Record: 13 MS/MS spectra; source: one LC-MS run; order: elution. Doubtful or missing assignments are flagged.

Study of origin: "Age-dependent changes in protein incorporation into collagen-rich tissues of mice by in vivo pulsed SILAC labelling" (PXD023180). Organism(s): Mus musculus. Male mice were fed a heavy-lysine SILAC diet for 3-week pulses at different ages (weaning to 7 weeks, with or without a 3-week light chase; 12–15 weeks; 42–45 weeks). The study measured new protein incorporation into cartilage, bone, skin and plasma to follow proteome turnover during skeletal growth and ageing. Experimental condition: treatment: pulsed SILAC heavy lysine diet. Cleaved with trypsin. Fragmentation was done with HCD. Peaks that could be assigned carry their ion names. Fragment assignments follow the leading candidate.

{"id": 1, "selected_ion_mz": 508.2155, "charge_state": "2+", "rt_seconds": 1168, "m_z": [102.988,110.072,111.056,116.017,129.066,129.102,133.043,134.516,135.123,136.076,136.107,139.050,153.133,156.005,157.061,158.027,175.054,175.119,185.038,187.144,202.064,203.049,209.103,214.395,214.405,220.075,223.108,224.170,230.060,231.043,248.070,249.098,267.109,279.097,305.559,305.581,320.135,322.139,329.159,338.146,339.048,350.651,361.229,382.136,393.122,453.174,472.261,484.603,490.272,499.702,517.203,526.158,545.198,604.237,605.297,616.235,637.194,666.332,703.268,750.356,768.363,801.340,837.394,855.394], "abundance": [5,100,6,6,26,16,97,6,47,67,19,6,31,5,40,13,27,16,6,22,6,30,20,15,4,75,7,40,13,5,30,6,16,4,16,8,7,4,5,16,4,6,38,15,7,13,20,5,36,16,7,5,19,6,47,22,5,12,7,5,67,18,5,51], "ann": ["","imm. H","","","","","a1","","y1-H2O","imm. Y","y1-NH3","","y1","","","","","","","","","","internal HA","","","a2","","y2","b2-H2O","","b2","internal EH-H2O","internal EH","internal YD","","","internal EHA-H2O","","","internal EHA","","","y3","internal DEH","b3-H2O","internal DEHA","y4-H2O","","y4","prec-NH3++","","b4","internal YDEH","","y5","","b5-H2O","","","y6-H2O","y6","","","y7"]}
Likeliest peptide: C(cam)SYDEHAK(+6) - confident, 99%
PTMs: carbamidomethylation on C1 and a heavy SILAC label on K8; Chemical formula: C35[13C]6H60N12O16S; Precursor error: -0.8 ppm; Order not fixed by the main ion series: none

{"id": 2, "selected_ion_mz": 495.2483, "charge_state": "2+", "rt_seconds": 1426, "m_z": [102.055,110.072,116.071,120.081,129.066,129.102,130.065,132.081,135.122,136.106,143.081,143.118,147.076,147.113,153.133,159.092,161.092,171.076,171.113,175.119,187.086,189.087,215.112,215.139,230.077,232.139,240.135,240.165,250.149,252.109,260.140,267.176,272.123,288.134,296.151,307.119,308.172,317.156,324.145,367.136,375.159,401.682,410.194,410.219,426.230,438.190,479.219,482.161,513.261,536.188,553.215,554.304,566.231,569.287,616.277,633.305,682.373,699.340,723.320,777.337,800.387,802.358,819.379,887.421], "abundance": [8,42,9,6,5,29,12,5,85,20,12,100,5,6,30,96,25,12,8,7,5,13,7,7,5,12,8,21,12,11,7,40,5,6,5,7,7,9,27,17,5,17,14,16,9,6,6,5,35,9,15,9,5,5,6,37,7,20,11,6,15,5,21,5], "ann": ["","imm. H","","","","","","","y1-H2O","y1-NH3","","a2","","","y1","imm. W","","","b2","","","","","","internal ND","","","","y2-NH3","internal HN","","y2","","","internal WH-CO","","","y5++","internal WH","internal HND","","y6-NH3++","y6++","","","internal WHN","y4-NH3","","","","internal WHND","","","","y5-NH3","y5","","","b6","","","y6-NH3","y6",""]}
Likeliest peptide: GIWHNDNK(+6) - fairly confident, 95%
PTMs: a heavy SILAC label on K8; Chemical formula: C37[13C]6H62N14O13; Precursor error: -0.2 ppm; Order not fixed by the main ion series: G1-I2, H4-D6

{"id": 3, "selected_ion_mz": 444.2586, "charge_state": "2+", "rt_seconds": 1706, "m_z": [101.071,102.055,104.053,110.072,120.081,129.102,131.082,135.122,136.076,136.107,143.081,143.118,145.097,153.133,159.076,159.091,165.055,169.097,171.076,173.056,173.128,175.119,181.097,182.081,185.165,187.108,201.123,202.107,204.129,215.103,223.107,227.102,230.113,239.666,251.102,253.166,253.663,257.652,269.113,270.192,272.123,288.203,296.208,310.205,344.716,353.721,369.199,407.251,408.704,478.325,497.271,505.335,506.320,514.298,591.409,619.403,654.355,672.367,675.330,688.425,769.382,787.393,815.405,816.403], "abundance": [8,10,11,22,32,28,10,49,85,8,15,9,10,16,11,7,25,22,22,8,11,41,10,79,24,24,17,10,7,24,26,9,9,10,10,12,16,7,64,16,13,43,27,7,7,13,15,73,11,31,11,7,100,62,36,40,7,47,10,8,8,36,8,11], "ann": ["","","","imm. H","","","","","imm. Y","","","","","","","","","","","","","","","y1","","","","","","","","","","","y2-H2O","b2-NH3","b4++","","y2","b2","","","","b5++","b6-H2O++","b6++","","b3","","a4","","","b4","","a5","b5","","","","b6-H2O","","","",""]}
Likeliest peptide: IRHVISY - fairly confident, 95%
PTMs: none; Chemical formula: C41H66N12O10; Precursor error: +0.2 ppm; Cleavage: one end was not made by the enzyme; Order not fixed by the main ion series: I1-R2

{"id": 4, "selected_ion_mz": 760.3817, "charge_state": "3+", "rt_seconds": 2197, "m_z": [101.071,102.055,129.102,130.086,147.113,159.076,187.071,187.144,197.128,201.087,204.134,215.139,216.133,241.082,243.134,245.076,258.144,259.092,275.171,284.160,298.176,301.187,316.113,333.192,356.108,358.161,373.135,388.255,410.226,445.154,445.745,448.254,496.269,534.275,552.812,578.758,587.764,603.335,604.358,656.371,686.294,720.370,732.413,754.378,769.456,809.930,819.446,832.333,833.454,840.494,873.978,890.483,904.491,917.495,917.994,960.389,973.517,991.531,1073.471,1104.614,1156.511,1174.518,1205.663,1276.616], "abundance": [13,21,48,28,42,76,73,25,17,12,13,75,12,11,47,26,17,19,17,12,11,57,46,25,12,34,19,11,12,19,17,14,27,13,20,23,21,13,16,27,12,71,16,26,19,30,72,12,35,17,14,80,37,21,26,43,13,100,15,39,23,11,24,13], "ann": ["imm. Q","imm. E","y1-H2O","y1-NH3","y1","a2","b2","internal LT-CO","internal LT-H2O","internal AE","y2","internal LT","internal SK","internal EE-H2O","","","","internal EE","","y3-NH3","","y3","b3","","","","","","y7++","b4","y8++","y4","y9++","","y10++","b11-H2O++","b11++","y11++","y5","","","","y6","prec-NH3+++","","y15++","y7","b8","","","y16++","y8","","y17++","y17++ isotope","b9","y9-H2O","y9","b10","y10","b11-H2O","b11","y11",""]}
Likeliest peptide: DAEESKGN(deam)QLTLTASQRFPGK selected as M+1 - fairly confident, 85%; or something else - doubtful, 15%
PTMs: deamidation on N8; Chemical formula: C96H156N28O36; Order not fixed by the main ion series: D1-A2, G7-N8

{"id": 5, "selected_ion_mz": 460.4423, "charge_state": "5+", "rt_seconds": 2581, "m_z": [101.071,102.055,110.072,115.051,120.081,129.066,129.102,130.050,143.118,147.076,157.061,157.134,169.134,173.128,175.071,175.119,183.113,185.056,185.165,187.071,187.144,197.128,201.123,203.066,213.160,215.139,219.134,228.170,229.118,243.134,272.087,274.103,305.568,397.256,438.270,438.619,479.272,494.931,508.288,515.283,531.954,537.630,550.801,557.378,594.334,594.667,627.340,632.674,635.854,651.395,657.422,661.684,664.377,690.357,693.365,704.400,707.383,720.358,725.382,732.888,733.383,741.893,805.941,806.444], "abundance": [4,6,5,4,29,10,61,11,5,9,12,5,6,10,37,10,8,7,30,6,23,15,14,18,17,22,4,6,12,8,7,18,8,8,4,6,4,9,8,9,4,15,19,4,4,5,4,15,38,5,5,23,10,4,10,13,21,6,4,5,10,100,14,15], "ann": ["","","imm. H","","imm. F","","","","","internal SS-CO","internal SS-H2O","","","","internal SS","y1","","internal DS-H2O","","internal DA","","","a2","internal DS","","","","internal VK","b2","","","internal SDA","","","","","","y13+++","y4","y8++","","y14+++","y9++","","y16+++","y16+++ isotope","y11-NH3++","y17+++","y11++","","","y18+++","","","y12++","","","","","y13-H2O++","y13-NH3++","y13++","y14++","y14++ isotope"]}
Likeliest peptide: IDSSDAVKPDGIAHIRDFVSR - confident, 99%
PTMs: none; Chemical formula: C99H160N30O33; Precursor error: -0.6 ppm; Cleavage: one end was not made by the enzyme; Order not fixed by the main ion series: I1-D2, A6-V7, G11-I12, H14-D17, F18-S20

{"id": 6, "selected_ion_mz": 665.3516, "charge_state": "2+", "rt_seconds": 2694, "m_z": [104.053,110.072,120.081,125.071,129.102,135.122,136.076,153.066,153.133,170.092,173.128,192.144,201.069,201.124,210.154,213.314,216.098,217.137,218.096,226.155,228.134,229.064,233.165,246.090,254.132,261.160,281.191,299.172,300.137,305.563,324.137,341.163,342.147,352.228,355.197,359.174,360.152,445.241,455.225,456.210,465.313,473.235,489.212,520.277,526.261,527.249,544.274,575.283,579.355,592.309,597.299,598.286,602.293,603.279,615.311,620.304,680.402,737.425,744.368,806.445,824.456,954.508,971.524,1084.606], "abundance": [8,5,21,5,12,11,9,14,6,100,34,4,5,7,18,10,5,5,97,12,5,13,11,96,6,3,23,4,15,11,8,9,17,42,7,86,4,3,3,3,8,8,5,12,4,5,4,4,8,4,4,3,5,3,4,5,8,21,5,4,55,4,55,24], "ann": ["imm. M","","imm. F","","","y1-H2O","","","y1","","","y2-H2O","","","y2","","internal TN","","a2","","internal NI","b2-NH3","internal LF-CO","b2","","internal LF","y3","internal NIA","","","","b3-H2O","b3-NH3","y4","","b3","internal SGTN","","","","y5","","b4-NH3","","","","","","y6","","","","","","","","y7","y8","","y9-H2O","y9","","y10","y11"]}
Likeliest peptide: NMLFSGTNIAAGK(+6) - confident, 99%
PTMs: a heavy SILAC label on K13; Chemical formula: C51[13C]6H94N16O18S; Precursor error: +2.4 ppm; Order not fixed by the main ion series: N1-M2

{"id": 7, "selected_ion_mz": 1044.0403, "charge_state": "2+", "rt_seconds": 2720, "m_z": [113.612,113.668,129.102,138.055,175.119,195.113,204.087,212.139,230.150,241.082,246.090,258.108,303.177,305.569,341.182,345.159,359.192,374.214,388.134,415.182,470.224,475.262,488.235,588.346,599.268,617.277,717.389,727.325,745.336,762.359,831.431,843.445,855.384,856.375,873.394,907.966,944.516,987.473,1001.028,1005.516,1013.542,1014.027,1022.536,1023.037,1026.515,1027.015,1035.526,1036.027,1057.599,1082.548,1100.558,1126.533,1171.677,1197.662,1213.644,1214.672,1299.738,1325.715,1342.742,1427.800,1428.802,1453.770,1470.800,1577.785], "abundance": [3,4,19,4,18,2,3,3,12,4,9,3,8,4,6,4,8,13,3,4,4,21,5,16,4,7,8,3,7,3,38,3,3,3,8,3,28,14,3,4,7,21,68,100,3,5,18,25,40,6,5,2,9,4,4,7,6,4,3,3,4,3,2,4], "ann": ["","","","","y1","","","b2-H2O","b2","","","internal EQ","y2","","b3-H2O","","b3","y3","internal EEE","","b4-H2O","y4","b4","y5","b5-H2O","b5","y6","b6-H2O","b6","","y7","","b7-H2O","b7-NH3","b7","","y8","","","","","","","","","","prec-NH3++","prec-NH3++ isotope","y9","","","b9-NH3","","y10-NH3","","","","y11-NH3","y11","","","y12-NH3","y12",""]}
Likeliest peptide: TKEEEQQR(cit)LINELTAQR - fairly confident, 90%
PTMs: citrullination on R8; Chemical formula: C86H147N27O33; Precursor error: +0.3 ppm; Order not fixed by the main ion series: T1-K2

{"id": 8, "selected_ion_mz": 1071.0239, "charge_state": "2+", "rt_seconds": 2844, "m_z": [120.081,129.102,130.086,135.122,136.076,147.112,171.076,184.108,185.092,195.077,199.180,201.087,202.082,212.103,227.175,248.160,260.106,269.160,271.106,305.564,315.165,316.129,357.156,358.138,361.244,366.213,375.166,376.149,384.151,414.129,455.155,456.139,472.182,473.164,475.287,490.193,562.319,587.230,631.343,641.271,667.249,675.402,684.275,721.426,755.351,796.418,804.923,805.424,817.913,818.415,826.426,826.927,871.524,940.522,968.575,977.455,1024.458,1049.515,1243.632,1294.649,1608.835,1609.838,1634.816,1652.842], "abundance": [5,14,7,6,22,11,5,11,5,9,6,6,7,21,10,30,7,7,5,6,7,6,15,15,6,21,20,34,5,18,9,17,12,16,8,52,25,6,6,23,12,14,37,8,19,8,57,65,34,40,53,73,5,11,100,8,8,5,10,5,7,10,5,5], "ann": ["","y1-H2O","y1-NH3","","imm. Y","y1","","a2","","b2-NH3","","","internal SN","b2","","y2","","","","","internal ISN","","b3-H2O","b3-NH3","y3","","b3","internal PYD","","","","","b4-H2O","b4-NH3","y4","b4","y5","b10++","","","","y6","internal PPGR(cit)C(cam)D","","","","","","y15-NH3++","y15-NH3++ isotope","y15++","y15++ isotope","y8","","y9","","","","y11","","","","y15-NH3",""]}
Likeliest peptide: NPYDPPGR(cit)C(cam)DPPVISNITK - fairly confident, 90%
PTMs: citrullination on R8 and carbamidomethylation on C9; Chemical formula: C93H145N25O31S; Precursor error: +3.4 ppm; Order not fixed by the main ion series: N1-P2, P5-R8, C9-D10, P12-V13

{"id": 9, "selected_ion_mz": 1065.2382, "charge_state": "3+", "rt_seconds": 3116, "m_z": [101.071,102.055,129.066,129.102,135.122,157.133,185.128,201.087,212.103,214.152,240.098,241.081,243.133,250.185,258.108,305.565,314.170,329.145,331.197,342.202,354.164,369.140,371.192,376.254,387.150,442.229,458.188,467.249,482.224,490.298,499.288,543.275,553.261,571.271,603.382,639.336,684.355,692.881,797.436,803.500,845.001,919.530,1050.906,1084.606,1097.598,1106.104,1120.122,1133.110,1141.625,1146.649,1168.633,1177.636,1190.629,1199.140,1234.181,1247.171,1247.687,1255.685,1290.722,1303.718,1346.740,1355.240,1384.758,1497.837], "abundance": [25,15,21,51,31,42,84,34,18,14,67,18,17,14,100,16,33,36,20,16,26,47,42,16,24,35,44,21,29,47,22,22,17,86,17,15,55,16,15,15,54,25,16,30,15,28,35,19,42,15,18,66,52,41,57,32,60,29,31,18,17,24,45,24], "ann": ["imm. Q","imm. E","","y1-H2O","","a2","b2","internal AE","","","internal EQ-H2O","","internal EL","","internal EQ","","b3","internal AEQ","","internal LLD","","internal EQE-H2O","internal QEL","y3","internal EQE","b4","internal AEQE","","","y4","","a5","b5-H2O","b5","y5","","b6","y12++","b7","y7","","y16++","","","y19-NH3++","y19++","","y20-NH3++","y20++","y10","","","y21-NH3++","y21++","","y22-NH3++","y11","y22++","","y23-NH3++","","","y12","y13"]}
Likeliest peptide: IAEQELLDASER(cit)VQLLHTQNTSLINTKK - fairly confident, 90%
PTMs: citrullination on R12; Chemical formula: C137H233N39O48; Precursor error: -2.0 ppm; Order not fixed by the main ion series: I1-A2, S10-R12, V13-L15, Q19-T21, S22-L23, T26-K28

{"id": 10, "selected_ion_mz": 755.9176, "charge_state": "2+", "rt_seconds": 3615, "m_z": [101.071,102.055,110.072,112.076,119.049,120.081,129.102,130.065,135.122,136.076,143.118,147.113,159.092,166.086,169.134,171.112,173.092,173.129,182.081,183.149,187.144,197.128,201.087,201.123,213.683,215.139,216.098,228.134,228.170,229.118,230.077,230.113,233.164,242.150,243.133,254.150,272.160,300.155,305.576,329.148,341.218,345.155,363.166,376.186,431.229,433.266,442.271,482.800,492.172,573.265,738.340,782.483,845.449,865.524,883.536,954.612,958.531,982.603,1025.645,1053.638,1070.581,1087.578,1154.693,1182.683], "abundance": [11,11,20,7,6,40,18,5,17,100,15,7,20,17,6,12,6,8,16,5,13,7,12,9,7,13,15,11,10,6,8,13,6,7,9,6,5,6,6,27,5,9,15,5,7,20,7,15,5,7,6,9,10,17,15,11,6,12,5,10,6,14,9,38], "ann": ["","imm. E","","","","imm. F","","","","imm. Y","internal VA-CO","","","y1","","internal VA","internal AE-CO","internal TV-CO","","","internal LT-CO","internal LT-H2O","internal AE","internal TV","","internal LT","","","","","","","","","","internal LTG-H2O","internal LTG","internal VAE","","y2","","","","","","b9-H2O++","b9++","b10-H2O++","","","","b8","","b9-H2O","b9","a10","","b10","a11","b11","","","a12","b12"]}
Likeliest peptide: ARVALTGLTVAEYF - fairly confident, 90%
PTMs: none; Chemical formula: C70H111N17O20; Precursor error: +1.0 ppm; Cleavage: one end was not made by the enzyme; Order not fixed by the main ion series: A1-L8

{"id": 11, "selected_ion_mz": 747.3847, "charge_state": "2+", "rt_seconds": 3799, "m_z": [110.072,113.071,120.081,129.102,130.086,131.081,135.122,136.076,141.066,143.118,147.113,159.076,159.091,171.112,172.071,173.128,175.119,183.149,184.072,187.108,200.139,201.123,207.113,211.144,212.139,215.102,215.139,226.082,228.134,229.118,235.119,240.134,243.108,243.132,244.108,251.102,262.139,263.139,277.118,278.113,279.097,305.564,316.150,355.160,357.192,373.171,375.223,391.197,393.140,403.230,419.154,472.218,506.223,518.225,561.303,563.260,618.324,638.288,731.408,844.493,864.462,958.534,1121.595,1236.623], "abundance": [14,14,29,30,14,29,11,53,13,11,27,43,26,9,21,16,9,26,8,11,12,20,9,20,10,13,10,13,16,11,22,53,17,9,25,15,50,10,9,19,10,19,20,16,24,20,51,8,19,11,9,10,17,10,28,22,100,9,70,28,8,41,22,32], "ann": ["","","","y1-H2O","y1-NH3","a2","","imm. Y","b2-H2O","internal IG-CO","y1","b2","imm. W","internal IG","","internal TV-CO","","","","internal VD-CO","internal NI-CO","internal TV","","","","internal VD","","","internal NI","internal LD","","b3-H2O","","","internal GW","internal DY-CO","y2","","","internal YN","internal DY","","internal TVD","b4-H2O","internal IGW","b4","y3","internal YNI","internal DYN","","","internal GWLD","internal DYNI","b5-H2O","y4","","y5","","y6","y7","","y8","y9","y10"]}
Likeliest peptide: GTVDYNIIGWLDK - confident, 99%
PTMs: none; Chemical formula: C69H104N16O21; Precursor error: -0.9 ppm; Cleavage: one end was not made by the enzyme; Order not fixed by the main ion series: G1-T2

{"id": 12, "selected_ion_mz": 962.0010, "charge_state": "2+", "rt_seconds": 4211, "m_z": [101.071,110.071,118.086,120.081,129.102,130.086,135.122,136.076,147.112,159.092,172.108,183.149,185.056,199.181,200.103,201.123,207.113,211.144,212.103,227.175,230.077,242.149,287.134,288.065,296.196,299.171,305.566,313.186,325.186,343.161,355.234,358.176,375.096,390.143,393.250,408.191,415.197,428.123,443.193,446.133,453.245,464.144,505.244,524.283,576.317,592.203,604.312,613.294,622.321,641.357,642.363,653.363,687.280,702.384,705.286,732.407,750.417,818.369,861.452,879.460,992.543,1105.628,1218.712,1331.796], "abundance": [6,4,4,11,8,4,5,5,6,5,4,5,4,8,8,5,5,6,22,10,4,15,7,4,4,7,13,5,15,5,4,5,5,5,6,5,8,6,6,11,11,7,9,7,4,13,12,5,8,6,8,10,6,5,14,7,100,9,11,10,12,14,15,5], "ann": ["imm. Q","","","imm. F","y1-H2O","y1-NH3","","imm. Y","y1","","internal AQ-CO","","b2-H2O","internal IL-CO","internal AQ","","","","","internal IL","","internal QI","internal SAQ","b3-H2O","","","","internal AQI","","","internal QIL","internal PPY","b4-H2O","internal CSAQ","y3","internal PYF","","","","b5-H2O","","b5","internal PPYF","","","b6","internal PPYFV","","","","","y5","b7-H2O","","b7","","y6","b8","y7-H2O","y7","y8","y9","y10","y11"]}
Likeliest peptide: DSCSAQILILEPPYFVK - confident, 99%
PTMs: none; Chemical formula: C89H139N19O26S; Precursor error: +0.8 ppm; Order not fixed by the main ion series: D1-A5, P13-Y14, F15-V16

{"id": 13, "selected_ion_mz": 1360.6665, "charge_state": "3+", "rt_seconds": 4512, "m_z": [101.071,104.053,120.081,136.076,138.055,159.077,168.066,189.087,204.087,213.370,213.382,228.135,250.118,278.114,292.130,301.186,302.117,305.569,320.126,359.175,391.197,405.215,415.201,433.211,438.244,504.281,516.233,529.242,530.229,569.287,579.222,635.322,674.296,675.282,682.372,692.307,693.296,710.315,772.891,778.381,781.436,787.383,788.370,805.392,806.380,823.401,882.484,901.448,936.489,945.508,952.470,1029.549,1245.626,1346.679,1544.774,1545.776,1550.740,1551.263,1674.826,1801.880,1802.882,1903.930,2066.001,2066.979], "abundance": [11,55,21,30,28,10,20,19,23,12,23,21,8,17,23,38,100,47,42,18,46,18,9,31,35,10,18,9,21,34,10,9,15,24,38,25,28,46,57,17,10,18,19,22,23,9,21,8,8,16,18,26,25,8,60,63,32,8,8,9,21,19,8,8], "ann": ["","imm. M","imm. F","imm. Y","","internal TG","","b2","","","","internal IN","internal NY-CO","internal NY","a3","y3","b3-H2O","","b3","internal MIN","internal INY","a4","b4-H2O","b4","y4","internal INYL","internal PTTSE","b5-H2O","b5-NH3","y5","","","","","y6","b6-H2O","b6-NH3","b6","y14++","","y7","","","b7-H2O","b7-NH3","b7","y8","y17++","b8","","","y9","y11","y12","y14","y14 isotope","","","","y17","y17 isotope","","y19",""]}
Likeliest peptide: STMINYLLGLEDTRYQ(deam)LYTGAEPTTSEFTVLMHGPK selected as M+2 - tentative, 55%; or STMINYLLGLEDTRYQLYTGAEPTTSEFTVLMHGPK selected as M+3 - doubtful, 35%
The extra dalton could be deamidation or an isotope peak.